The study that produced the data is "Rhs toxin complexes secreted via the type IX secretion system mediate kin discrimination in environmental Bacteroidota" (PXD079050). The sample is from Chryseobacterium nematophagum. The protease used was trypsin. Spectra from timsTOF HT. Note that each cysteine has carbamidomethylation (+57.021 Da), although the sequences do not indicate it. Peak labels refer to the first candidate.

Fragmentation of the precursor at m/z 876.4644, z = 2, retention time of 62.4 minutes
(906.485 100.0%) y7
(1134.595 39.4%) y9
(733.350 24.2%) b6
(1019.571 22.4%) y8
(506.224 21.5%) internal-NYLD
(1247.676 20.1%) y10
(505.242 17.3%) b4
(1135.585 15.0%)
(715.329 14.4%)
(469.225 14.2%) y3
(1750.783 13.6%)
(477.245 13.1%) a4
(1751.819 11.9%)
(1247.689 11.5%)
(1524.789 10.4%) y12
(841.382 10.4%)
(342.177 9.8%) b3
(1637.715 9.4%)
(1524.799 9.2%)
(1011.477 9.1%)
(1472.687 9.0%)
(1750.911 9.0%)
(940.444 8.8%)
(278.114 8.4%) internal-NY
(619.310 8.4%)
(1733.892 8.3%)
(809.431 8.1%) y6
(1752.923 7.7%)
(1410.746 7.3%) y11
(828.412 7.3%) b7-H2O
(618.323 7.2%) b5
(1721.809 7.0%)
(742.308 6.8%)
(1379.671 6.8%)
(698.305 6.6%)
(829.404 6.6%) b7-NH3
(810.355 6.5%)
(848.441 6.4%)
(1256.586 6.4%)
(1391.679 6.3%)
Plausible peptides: {"NINYLDLPINIMYR": 0.99}
Modifications: none; Chemical formula: C80H126N20O22S; Calculated mass: 1750.9076 Da; Bond coverage: 8 of 13; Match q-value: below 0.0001; Observed mass: 1750.914 Da; Order not shown by the fragments: N1-I2, I9-I11, M12-R14